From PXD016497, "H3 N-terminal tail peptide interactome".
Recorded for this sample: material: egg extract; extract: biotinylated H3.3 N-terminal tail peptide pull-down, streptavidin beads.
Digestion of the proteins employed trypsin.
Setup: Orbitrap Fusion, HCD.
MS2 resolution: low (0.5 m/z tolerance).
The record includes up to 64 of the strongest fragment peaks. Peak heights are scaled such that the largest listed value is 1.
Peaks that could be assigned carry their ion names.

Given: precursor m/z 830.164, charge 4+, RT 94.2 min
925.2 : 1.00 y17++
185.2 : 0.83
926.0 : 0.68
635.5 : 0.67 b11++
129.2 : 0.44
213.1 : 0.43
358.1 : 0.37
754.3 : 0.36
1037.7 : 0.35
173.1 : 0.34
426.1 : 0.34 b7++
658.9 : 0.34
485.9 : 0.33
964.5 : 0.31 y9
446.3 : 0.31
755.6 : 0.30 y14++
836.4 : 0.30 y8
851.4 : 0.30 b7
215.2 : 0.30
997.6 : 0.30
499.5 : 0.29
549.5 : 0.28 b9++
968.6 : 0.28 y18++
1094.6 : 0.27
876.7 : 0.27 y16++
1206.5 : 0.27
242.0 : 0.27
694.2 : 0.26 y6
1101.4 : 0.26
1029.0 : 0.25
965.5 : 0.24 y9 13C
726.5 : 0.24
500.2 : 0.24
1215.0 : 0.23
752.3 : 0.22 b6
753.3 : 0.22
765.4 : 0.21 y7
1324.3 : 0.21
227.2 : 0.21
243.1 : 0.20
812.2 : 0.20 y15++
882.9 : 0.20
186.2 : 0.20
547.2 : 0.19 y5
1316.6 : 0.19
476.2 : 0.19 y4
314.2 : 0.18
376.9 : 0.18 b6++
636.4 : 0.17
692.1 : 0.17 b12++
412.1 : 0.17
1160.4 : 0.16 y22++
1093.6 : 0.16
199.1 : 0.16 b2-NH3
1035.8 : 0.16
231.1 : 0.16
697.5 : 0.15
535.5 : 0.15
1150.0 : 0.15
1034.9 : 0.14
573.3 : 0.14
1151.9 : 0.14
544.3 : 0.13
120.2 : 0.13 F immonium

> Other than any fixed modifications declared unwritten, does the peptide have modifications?
No modification to report.

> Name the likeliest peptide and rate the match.
- SQDHFHVFVGDLSPEITTDDIKAAFAPFGR (prob. 99%)

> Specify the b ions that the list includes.
b6, b7, b9, b11 and b12.

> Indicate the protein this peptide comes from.
Cytotoxic granule associated RNA binding protein TIA1 (tia1.L, Q68EU5), residues 102 to 131.

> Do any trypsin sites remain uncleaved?
1, on the C-terminal side of K22.